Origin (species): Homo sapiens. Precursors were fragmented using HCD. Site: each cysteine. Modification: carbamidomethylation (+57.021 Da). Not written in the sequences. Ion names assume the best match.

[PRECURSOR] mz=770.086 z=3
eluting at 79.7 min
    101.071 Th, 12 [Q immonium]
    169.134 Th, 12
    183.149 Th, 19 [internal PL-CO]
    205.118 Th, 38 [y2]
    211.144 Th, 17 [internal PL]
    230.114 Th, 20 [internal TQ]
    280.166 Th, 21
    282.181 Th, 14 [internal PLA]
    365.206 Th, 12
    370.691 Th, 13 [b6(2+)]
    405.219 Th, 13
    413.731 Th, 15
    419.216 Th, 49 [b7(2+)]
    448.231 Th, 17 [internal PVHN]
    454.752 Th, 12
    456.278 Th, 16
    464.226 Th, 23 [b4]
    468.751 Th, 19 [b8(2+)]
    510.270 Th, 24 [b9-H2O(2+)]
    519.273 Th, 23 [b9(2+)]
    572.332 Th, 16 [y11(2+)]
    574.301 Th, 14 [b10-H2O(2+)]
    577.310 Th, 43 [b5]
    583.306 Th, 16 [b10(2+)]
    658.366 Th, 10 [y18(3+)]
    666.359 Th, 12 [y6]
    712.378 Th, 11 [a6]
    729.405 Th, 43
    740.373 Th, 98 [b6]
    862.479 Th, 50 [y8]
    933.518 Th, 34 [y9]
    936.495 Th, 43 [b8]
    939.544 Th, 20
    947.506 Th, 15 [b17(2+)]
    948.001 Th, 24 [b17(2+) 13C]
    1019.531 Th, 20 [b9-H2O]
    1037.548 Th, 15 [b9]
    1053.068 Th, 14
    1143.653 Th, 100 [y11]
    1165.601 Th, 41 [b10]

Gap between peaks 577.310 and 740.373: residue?
The gap equals 163.063 and corresponds to tyrosine (Y), which has a residue mass of 163.063.

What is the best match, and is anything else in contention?
PTHQIYPVTQPLAPVHNPISV
Certainty: 0.99